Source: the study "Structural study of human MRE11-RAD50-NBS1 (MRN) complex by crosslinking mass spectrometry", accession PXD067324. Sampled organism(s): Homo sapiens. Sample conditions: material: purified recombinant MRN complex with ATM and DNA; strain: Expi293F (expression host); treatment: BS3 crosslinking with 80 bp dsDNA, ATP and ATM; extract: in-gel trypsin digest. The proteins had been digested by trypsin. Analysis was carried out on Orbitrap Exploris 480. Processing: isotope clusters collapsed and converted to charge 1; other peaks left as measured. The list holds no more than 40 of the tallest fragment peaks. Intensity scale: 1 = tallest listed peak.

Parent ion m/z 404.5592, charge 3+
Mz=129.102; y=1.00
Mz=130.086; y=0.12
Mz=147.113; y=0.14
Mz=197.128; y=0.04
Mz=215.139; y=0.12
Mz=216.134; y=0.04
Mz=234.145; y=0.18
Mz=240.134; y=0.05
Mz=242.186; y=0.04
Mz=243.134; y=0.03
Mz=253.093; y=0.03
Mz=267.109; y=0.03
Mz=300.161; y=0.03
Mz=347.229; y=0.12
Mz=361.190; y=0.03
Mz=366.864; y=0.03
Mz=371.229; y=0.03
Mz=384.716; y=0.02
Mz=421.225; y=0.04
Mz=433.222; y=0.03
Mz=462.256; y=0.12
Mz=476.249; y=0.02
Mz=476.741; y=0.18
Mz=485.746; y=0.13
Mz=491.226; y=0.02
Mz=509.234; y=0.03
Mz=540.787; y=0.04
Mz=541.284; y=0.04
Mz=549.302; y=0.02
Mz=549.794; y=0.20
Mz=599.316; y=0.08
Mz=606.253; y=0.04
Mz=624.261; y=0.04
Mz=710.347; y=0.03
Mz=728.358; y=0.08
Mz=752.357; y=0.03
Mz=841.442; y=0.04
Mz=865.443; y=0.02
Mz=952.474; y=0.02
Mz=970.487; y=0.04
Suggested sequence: LKEIEHN(+0.98)LSK
Assignment confidence: confident, 99%
Modifications: deamidation on N7
Calculated monoisotopic mass: 1210.6558 Da
Error: +0.0 ppm
Intensity explained: 91%
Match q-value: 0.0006
Protein: DNA repair protein RAD50 (RAD50, Q92878)
Location: 255-264
Species: Homo sapiens
Measured neutral mass: 1210.656 Da
Order not shown by the fragments: none
Peak assignments: 147.11 is y1 | 234.15 is y2 | 347.23 is y3 | 462.26 is y4 | 599.32 is y5 | 300.16 is y5^2 | 728.36 is y6 | 841.44 is y7 | 421.23 is y7^2 | 970.49 is y8 | 485.75 is y8^2 | 549.79 is y9^2 | 366.86 is y9^3 | 242.19 is b2 | 371.23 is b3 | 865.44 is b7 | 433.22 is b7^2 | 129.10 is y1-18 | 130.09 is y1-17 | 216.13 is y2-18 | 710.35 is y6-18 | 952.47 is y8-18 | 476.74 is y8-18^2 | 540.79 is y9-18^2 | 541.28 is y9-17^2 | 215.14 is int. EI-28 | 243.13 is int. EI | 253.09 is int. HN(+0.98) | 267.11 is int. EH | 509.23 is int. EIEH